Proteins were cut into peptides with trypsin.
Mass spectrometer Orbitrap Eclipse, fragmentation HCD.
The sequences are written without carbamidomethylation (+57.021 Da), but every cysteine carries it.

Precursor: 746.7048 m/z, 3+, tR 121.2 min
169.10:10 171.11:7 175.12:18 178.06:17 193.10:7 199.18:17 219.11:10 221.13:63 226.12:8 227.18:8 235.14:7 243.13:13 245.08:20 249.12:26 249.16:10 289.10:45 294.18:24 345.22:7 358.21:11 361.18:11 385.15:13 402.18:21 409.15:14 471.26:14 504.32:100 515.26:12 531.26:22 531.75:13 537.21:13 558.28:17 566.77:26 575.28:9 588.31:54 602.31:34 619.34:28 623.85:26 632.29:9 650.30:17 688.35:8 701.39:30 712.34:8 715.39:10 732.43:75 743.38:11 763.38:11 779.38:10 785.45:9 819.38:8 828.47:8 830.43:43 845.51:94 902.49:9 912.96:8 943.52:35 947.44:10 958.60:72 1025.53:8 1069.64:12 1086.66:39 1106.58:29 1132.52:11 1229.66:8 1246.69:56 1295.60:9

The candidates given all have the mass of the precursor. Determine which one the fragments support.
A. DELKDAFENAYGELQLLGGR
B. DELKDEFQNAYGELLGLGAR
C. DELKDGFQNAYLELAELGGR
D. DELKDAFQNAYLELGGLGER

D, namely DELKDAFQNAYLELGGLGER. Matched fragment ions of the b and y series: 3 for A, 2 for B, 4 for C and 13 for D.

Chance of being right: 99%
Marked peaks: 588.31 -> y6, 830.43 -> y8, 943.52 -> y9, 701.39 -> y7, 1106.58 -> y10, 566.77 -> b10^2+, 245.08 -> b2, 175.12 -> y1, 1132.52 -> b10, 361.18 -> y3, 947.44 -> b8, 1295.60 -> b11, 819.38 -> b7